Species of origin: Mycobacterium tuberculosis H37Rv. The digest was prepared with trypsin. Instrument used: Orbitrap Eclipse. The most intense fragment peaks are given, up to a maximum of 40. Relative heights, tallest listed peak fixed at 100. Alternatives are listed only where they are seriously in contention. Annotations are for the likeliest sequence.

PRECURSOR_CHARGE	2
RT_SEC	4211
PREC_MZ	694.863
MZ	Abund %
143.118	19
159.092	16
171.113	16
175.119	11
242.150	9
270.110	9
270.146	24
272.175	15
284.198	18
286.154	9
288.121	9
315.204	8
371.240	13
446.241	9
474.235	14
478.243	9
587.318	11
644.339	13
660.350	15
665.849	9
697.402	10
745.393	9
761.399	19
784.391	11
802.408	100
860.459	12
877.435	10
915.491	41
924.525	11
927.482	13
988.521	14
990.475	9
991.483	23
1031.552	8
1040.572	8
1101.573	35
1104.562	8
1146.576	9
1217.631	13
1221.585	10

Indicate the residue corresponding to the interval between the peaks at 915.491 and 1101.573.
Spacing 186.082 -> tryptophan (W), residue mass 186.079.

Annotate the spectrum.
{"175.119": "y1", "371.240": "y3", "915.491": "y9", "1101.573": "y10", "474.235": "b4", "587.318": "b5", "644.339": "b6", "745.393": "b7", "802.408": "b8", "270.146": "b3-H2O", "784.391": "b8-H2O", "446.241": "a4", "143.118": "int(IG-CO)", "171.113": "int(IG)", "286.154": "int(VW)", "159.092": "imm W"}

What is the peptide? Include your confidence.
TSVWIGTGSEPVR
Confidence in the match: 0.99